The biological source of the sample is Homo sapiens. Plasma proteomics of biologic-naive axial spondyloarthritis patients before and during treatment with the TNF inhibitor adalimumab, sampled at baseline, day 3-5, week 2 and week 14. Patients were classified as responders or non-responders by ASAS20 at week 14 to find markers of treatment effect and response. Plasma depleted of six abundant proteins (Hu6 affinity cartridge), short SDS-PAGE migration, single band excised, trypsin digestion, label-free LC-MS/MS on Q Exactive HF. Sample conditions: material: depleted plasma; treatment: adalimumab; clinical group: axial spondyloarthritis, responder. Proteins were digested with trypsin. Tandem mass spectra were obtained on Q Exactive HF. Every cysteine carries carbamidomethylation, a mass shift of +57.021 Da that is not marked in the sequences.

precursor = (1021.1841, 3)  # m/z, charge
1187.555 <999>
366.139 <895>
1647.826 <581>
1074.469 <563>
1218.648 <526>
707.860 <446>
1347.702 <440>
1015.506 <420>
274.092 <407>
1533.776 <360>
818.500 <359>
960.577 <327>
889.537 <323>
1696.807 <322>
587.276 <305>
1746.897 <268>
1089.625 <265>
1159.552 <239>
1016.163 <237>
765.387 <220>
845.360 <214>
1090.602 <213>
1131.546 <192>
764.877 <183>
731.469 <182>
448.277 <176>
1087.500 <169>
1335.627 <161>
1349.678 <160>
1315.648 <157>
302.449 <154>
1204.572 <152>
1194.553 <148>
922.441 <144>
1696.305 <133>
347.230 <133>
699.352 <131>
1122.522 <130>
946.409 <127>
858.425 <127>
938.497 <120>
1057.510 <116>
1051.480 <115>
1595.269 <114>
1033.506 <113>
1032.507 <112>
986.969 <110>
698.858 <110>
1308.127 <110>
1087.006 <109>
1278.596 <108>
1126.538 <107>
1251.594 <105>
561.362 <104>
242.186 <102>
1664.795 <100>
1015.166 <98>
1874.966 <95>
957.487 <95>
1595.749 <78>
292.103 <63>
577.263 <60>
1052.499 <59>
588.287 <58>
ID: VRESDEETQIKVNWEEEAASGLLTSLK [secure]
Modifications: none
Theoretical neutral mass: 3060.5251 Da
Precursor mass error: +1.7 ppm
Intensity explained: 67%
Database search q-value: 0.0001
Protein match: Apolipoprotein B-100 (APOB, P04114)
Residues: 4045-4071
Precursor neutral mass: 3060.530 Da
Residues whose order the peaks leave open: V1-D5, S25-K27
Matched peaks:
| m/z | ion |
|---|---|
| 242.186 | y2-18 |
| 347.230 | y3 |
| 448.277 | y4 |
| 561.362 | y5 |
| 587.276 | b5 |
| 698.858 | b12-18^2+ |
| 699.352 | b12-17^2+ |
| 707.860 | b12^2+ |
| 731.469 | y7 |
| 764.877 | b13^2+ |
| 818.500 | y8 |
| 845.360 | b7 |
| 889.537 | y9 |
| 922.441 | b15^2+ |
| 946.409 | b8 |
| 960.577 | y10 |
| 986.969 | b16^2+ |
| 1015.166 | precursor-18^3+ |
| 1015.506 | precursor-17^3+ |
| 1051.480 | b17^2+ |
| 1074.469 | b9 |
| 1087.006 | b18^2+ |
| 1087.500 | b18^2+ 13C |
| 1089.625 | y11 |
| 1122.522 | b19^2+ |
| 1159.552 | a10 |
| 1187.555 | b10 |
| 1194.553 | b21^2+ |
| 1218.648 | y12 |
| 1315.648 | b11 |
| 1347.702 | y13 |
| 1533.776 | y14 |
| 1647.826 | y15 |
| 1696.807 | b14-18 |
| 1746.897 | y16 |
| 1874.966 | y17 |